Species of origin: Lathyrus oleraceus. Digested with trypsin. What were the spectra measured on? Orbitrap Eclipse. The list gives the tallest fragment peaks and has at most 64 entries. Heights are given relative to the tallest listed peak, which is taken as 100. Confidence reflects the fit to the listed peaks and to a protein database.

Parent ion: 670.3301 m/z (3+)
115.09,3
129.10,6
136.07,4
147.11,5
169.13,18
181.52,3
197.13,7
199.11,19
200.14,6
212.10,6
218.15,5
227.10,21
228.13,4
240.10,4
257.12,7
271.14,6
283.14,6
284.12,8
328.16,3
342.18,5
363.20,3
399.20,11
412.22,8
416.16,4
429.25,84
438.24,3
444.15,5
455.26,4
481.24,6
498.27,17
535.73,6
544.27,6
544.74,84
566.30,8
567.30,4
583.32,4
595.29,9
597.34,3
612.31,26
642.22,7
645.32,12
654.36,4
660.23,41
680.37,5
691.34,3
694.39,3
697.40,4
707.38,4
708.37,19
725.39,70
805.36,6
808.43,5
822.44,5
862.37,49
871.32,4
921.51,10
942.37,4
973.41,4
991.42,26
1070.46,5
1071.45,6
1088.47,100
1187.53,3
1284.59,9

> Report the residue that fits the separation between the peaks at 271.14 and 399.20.
The peaks are 128.06 apart, matching glutamine (Q) with residue mass 128.06.

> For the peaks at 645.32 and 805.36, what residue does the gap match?
gap=160.04; residue=cysteine (C) with carbamidomethylation; residue mass=160.03

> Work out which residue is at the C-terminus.
Lysine (K).

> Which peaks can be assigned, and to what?
y1 +K = 147.11, y2 +A = 218.15, y4 +PN = 429.25, y5 +D = 544.27, y6 +T = 645.32, y7 +C[Carbamidomethyl] = 805.36, y8 +G = 862.37, y9 +E = 991.42, y10 +P = 1088.47, y10 2+ = 544.74, y11 +V = 1187.53, y12 +P = 1284.59, b3 +AAQ = 271.14, b4 +Q = 399.20, b5 +V = 498.27, b6 +N = 612.31, b7 +I = 725.39, b8 +P = 822.44, b9 +V = 921.51, y1-H2O = 129.10, y2-H2O = 200.14, y4-NH3 = 412.22, y9-H2O = 973.41, y10-H2O = 1070.46, y10-H2O 2+ = 535.73, b5-NH3 = 481.24, b7-H2O = 707.38, b7-NH3 = 708.37, a2 = 115.09, a7 = 697.40, internal PV-CO = 169.13, internal PV = 197.13, internal PE-CO = 199.11, internal PN = 212.10, internal PE = 227.10, internal QV = 228.13, internal QQ = 257.12, internal PNA = 283.14, internal PEG = 284.12, internal AQQ = 328.16, internal QVN = 342.18, internal PEGC[Carbamidomethyl] = 444.15, internal QVNI = 455.26, internal PEGC[Carbamidomethyl]TD = 660.23, y10-H2O M+1 = 1071.45

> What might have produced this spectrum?
AAQQVNIPVPEGC[Carbamidomethyl]TDPNAK
Probability: 0.99

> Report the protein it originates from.
Ribulose bisphosphate carboxylase/oxygenase activase, chloroplastic (KIW84_021309, A0A9D4Y8Q1, Pisum sativum), residues 441 to 459.

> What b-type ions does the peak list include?
b3, b4, b5, b6, b7, b8 and b9.

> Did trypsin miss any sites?
No.